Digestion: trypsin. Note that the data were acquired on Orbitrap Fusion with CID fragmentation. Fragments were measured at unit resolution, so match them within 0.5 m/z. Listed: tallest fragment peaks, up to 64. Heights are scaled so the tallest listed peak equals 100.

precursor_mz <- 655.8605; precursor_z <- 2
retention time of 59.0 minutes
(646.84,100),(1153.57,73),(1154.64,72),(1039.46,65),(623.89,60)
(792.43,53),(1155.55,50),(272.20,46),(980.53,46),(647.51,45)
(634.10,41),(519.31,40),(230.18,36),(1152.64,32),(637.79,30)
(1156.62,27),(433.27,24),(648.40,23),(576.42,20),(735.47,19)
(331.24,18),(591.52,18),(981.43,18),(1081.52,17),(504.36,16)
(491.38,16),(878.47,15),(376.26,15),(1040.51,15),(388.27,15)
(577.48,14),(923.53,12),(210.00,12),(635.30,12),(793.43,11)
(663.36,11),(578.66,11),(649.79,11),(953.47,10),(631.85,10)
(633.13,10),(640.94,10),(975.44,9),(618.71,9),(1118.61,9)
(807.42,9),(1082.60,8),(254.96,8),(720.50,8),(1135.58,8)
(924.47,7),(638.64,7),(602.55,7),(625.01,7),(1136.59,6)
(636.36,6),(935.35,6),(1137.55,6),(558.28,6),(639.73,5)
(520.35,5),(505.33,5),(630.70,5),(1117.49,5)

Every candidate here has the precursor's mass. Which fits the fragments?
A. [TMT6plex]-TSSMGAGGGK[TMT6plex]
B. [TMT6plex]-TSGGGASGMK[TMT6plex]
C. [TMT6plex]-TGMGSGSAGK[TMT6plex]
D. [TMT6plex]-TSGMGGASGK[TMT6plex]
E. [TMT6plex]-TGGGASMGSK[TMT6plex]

C, i.e. [TMT6plex]-TGMGSGSAGK[TMT6plex]. Matching b and y ions: 9 for A, 4 for B, 18 for C, 11 for D and 8 for E.

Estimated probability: 0.99
Assignments:
b1	331.24
y1	376.26
b2	388.27
y2	433.27
a3	491.38
y3	504.36
y3 iso1	505.33
b3	519.31
b3 iso1	520.35
b4-18	558.28
b4	576.42
y4	591.52
precursor-18(2+)	646.84
y5	648.40
b5	663.36
b6	720.50
y6	735.47
y7	792.43
y7 iso1	793.43
b7	807.42
b8	878.47
y8	923.53
y8 iso1	924.47
b9	935.35
y9	980.53
y9 iso1	981.43